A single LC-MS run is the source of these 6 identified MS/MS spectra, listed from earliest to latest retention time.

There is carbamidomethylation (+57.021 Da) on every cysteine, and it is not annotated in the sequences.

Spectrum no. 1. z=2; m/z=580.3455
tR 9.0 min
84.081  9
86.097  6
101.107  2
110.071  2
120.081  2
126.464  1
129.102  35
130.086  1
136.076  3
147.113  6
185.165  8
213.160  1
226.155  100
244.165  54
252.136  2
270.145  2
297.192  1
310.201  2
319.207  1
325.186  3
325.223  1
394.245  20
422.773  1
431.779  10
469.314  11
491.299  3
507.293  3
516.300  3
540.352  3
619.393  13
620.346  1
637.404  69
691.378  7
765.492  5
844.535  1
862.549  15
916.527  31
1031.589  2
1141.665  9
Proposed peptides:
- [Gln->pyro-Glu]-QSVPKPAPKPK [near certain, 99%]
Modifications: cyclisation to pyroglutamate on the N-terminus
Explained intensity: 90%
Cleavages seen: 7 of 10
Organism: Sordaria macrospora
Precursor neutral mass: 1158.676 Da
Assigned peaks: imm. K-NH3 = 84.081, imm. K = 101.107, y1-H2O = 129.102, y1-NH3 = 130.086, y1 = 147.113, y2-H2O = 226.155, y2 = 244.165, a3 = 270.145, int(KPA) = 297.192, y6++ = 319.207, int(VPK) = 325.223, int(PKPA) = 394.245, y8++ = 431.779, y4 = 469.314, int(PKPAP) = 491.299, b10++ = 507.293, y5 = 540.352, int(PKPAPK) = 619.393, b6 = 620.346, y6 = 637.404, b7 = 691.378, y7 = 765.492, y8 = 862.549, b9 = 916.527

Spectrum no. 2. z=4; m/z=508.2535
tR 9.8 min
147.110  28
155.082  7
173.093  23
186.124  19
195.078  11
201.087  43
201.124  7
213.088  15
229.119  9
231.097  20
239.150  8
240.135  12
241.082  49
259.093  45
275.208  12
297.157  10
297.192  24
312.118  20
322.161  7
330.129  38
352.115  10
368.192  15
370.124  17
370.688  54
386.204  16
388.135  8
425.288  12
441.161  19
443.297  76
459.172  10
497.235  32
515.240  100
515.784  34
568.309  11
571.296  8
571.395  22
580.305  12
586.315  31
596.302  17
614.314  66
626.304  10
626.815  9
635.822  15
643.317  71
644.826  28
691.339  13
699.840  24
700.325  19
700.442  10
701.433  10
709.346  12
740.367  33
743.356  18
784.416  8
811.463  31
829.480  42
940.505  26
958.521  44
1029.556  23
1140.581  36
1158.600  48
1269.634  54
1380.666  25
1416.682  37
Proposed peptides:
- GKAEEVEEEAEEEKPAKK [near certain, 99%]
Modifications: none
Explained intensity: 71%
Cleavages seen: 14 of 17
Organism: Sordaria macrospora
Precursor neutral mass: 2028.985 Da
Assigned peaks: y1 = 147.110, int(AE-CO) = 173.093, b2 = 186.124, int(AE) = 201.087, int(EV-CO) = 201.124, int(EV) = 229.119, int(EE-CO) = 231.097, b3-H2O = 239.150, b3-NH3 = 240.135, int(EE-H2O) = 241.082, int(EE) = 259.093, y2 = 275.208, int(KPA) = 297.192, int(AEE-H2O) = 312.118, int(AEE) = 330.129, b4-H2O = 368.192, int(EEE-H2O) = 370.124, b4 = 386.204, int(EEE) = 388.135, y4-H2O = 425.288, y4 = 443.297, int(EEEA) = 459.172, b5-H2O = 497.235, b5 = 515.240, y10-NH3++ = 571.296, y5 = 571.395, b6-H2O = 596.302, b6 = 614.314, y12-H2O++ = 699.840, y6 = 700.442, b7 = 743.356, y7-H2O = 811.463, y7 = 829.480, y8-H2O = 940.505, y8 = 958.521, y9 = 1029.556, y10-H2O = 1140.581, y10 = 1158.600, y11-H2O = 1269.634, y12 = 1416.682

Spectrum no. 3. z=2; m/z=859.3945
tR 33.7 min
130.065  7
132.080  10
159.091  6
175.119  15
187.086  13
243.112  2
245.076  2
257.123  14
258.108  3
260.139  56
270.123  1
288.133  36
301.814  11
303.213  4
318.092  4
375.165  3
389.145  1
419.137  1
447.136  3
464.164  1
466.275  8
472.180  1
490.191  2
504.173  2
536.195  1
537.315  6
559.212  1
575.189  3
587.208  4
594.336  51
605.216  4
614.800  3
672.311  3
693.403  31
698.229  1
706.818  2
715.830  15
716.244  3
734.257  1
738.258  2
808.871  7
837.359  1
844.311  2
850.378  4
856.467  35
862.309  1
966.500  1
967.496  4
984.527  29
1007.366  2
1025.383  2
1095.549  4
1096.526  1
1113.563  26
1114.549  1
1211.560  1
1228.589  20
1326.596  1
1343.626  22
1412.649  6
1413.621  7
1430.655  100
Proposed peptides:
- TWSDDEQYVGAYKR [near certain, 99%]
Modifications: none
Explained intensity: 89%
Cleavages seen: 13 of 13
Organism: Sordaria macrospora
Precursor neutral mass: 1716.774 Da
Assigned peaks: imm. W = 159.091, y1 = 175.119, int(DE) = 245.076, int(EQ) = 258.108, a2 = 260.139, b2-H2O = 270.123, b2 = 288.133, y2 = 303.213, int(SDD) = 318.092, b3 = 375.165, int(WSD) = 389.145, int(SDDE) = 447.136, y3 = 466.275, b4-H2O = 472.180, b4 = 490.191, int(WSDD) = 504.173, int(DEQY) = 536.195, y4 = 537.315, b5-H2O = 587.208, y5 = 594.336, b5 = 605.216, y10++ = 614.800, y11++ = 672.311, y6 = 693.403, y12-H2O++ = 706.818, y12++ = 715.830, b6-H2O = 716.244, b6 = 734.257, y13++ = 808.871, b7-H2O = 844.311, parent-H2O++ = 850.378, y7 = 856.467, b7 = 862.309, y8-NH3 = 967.496, y8 = 984.527, b8-H2O = 1007.366, b8 = 1025.383, y9-H2O = 1095.549, y9-NH3 = 1096.526, y9 = 1113.563, y10-NH3 = 1211.560, y10 = 1228.589, y11-NH3 = 1326.596, y11 = 1343.626, y12-H2O = 1412.649, y12-NH3 = 1413.621, y12 = 1430.655

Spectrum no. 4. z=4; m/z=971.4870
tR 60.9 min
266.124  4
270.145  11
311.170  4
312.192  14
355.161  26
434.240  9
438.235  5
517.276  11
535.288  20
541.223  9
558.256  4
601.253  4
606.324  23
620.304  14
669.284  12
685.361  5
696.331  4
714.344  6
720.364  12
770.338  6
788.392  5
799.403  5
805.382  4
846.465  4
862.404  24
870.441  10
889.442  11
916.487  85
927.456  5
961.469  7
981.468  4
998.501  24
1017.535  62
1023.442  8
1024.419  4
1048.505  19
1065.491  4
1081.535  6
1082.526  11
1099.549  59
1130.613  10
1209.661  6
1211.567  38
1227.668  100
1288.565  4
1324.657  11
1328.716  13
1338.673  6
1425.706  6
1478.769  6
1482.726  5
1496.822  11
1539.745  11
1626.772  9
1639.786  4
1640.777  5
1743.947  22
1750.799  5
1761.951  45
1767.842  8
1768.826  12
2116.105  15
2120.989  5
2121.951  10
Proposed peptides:
- KSNQNLNAGATPAADADQPQEPPAPATPITPVNPASFGK [very likely, 90%]
- KSNQNLNAGATPAADADQPQEPPAPATPITPVNAPSFGK [long shot, 5%]
Modifications: none
Explained intensity: 70%
Cleavages seen: 18 of 38
Organism: Sordaria macrospora
Precursor neutral mass: 3881.919 Da
Assigned peaks for the first candidate: int(ATP) = 270.145, int(PVN) = 311.170, int(TPI) = 312.192, int(PQE) = 355.161, int(PPAPA) = 434.240, y4 = 438.235, int(PPAPAT) = 535.288, int(PAADAD) = 541.223, y6 = 606.324, int(PQEPPA) = 620.304, b6 = 685.361, y7 = 720.364, b7 = 799.403, b8 = 870.441, y9 = 916.487, b9 = 927.456, b10-NH3 = 981.468, b10 = 998.501, y10 = 1017.535, b11-H2O = 1081.535, b11-NH3 = 1082.526, b11 = 1099.549, y11 = 1130.613, y12-H2O = 1209.661, y12 = 1227.668, y13 = 1328.716, b14 = 1338.673, y15 = 1496.822, y18-H2O = 1743.947, b18-NH3 = 1750.799, y18 = 1761.951, y21 = 2116.105

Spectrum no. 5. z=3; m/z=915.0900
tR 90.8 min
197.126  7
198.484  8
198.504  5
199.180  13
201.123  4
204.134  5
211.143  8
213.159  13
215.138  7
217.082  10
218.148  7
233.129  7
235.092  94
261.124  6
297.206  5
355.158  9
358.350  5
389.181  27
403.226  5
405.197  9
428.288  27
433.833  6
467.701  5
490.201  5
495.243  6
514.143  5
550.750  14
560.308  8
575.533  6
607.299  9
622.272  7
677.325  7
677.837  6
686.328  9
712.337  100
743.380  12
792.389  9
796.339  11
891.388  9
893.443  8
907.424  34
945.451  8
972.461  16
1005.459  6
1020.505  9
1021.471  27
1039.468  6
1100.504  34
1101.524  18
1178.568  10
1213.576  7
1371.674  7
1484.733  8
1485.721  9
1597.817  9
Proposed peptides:
- RPASNADPYQITGIIM[Oxidation]ETCFGAVSE [very likely, 90%]
Modifications: oxidation on M16
Explained intensity: 54%
Cleavages seen: 9 of 24
Organism: Sordaria macrospora
Precursor neutral mass: 2742.248 Da
Assigned peaks: int(IT-H2O) = 197.126, int(IT) = 215.138, y2-H2O = 217.082, int(PY-CO) = 233.129, y2 = 235.092, int(PY) = 261.124, a3 = 297.206, int(PYQ) = 389.181, y4 = 405.197, b10++ = 550.750, b11++ = 607.299, b13-H2O++ = 677.325, b13++ = 686.328, b7 = 712.337, b9 = 972.461, b10 = 1100.504, b11 = 1213.576, b13 = 1371.674, b14 = 1484.733, b15 = 1597.817

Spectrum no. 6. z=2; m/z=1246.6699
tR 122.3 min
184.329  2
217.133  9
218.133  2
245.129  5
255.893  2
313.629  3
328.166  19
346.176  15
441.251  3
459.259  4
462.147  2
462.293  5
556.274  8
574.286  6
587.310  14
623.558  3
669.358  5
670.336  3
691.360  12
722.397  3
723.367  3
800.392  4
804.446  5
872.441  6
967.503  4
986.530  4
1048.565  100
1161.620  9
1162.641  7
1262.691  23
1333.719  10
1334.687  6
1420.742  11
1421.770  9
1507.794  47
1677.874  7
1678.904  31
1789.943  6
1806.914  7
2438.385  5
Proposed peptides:
- DLPFTLQGLSSATLPFLNDTTLK [near certain, 99%]
Modifications: none
Explained intensity: 69%
Cleavages seen: 11 of 22
Organism: Sordaria macrospora
Precursor neutral mass: 2491.325 Da
Assigned peaks: int(PF-CO) = 217.133, int(PF) = 245.129, int(PFT-H2O) = 328.166, int(PFT) = 346.176, int(LPFT) = 459.259, y4 = 462.293, b5-H2O = 556.274, b5 = 574.286, b6-H2O = 669.358, y6 = 691.360, y7 = 804.446, b8 = 872.441, y9 = 1048.565, y11 = 1262.691, y12 = 1333.719, y13 = 1420.742, y14 = 1507.794, y16 = 1677.874

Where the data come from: This sample is of Sordaria macrospora origin. Recorded for this sample: strain: R19027 (wild type); genotype: wild type; genome: PRJNA391581; material: mycelium; time: 7 days; medium: BMM liquid medium; method: trypsin digestion, pH 8. Digestion protease: trypsin.